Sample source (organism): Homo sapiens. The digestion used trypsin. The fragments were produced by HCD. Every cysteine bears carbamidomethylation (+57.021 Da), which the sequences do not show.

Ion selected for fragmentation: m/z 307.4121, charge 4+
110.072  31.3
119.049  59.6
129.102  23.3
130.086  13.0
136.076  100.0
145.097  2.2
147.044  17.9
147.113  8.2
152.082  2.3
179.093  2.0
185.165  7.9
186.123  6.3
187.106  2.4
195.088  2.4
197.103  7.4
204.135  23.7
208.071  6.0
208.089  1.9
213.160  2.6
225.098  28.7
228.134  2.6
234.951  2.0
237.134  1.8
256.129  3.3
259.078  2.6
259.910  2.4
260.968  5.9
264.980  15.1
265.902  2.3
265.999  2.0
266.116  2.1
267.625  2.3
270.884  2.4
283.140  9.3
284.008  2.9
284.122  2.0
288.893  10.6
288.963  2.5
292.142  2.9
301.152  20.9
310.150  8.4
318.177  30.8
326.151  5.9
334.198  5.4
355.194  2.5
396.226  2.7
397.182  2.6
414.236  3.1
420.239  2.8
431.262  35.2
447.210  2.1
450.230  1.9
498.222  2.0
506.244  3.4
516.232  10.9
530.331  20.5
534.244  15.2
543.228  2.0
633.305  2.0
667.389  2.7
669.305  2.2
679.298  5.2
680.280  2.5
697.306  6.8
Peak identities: 147.113 -> y1, 204.135 -> y2, 318.177 -> y3, 431.262 -> y4, 530.331 -> y5, 667.389 -> y6, 334.198 -> y6++, 420.239 -> y8++, 355.194 -> y10+++, 697.306 -> b6, 129.102 -> y1-H2O, 130.086 -> y1-NH3, 186.123 -> y2-H2O, 187.106 -> y2-NH3, 301.152 -> y3-NH3, 414.236 -> y4-NH3, 679.298 -> b6-H2O, 185.165 -> internal-VL-CO, 197.103 -> internal-SH-CO, 213.160 -> internal-VL, 225.098 -> internal-SH, 228.134 -> internal-LN, 237.134 -> internal-HV, 292.142 -> internal-HTA-H2O, 310.150 -> internal-HTA, 397.182 -> internal-SHTA, 447.210 -> internal-HTAH, 110.072 -> H immonium, 136.076 -> Y immonium
Candidates:
* YSHTAHVLNGK: very strong, 99%
Precursor error: -0.9 ppm | Organism: Homo sapiens | Residues the ladder does not order: S2-H3, T4-A5